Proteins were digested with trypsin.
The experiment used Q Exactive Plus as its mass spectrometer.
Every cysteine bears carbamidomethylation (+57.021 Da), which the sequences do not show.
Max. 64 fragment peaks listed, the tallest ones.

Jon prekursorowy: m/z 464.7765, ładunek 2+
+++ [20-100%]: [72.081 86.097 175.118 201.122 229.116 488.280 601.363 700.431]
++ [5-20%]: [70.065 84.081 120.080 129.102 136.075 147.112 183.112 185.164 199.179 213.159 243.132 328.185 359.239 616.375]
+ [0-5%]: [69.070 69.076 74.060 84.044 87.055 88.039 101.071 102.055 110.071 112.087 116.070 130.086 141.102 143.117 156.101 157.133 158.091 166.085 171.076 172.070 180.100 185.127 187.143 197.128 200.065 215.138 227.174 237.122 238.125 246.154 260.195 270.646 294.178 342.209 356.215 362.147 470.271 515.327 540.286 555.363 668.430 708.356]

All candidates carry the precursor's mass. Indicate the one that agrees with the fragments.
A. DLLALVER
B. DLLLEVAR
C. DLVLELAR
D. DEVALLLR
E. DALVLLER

Candidate C, DLVLELAR.

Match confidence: 99%
What each peak is:
72.081,imm(V)
84.044,imm(E-H2O)
86.097,imm(L/I)
88.039,a1
102.055,imm(E)
112.087,imm(R-NH3)
157.133,int. LA-CO
158.091,y1-NH3
175.118,y1
185.127,int. LA
185.164,int. LV-CO
201.122,a2
213.159,int. LV
215.138,int. LE-CO
229.116,b2
243.132,int. LE
246.154,y2
328.185,b3
342.209,y3-NH3
356.215,int. LEL
359.239,y3
470.271,y4-H2O
488.280,y4
601.363,y5
700.431,y6